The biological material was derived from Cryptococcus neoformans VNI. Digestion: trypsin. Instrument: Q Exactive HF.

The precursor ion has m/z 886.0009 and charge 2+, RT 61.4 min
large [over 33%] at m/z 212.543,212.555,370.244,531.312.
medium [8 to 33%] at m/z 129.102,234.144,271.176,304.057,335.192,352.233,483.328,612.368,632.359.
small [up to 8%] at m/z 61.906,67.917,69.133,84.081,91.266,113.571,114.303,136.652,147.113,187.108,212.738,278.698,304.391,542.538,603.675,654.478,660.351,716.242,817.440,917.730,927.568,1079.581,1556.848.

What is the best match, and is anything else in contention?
AAKVLEQLTGQTPVTSK
Match confidence: 99%

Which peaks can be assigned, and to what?
531.312: y5, 370.244: b4, 129.102: y1-H2O, 335.192: y3, 612.368: b6, 483.328: b5, 352.233: b4-H2O, 234.144: y2, 271.176: b3, 632.359: y6, 84.081: K-NH3 immonium, 147.113: y1, 817.440: y8

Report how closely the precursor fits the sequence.
m/z (calc) = 886.0016; error = -0.8 ppm.

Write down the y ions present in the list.
y1, y2, y3, y5, y6 and y8.

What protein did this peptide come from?
Large subunit ribosomal protein L11 (CNAG_07839, J9VV50), residues 35 to 51.